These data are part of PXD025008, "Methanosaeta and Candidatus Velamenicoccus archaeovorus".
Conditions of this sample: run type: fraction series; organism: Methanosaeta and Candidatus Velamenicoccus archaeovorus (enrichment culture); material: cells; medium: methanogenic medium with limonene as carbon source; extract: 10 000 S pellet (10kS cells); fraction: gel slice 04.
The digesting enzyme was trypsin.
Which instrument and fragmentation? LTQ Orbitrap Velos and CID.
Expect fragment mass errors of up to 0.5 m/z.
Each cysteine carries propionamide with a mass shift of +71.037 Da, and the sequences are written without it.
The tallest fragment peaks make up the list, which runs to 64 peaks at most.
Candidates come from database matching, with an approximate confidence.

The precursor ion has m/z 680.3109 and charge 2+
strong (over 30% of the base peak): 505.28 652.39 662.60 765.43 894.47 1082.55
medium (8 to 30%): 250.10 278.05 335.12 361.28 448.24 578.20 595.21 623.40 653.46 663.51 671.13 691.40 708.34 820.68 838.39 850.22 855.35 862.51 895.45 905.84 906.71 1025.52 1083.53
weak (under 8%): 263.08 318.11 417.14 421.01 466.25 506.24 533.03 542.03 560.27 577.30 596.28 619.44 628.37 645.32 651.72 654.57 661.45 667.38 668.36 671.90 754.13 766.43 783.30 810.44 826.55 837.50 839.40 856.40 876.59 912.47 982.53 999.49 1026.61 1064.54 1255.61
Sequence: NYGMELFGSWR (0.99)
Mods: none; Theoretical neutral mass: 1358.6078 Da; Error: -0.4 ppm; Matched intensity: 76%; Bond coverage: 9 of 10; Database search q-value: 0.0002; Order not fixed by the main ion series: W10-R11
Fragment ions: 250.10 a2, 278.05 b2, 318.11 b3-NH3, 335.12 b3, 361.28 y2, 448.24 y3 or b4-H2O, 466.25 b4, 505.28 y4, 506.24 y4 M+1, 542.03 y9++, 577.30 b5-H2O, 578.20 b5-NH3, 595.21 b5, 596.28 b5 M+1, 623.40 y10++, 652.39 y5, 653.46 y5 M+1, 671.13 p-H2O++, 708.34 b6, 765.43 y6, 766.43 y6 M+1, 837.50 b7-H2O, 838.39 b7-NH3, 839.40 b7-NH3 M+1, 855.35 b7, 856.40 b7 M+1, 876.59 y7-H2O, 894.47 y7, 895.45 y7 M+1, 912.47 b8, 982.53 b9-NH3, 999.49 b9, 1025.52 y8, 1026.61 y8 M+1, 1064.54 y9-H2O, 1082.55 y9, 1083.53 y9 M+1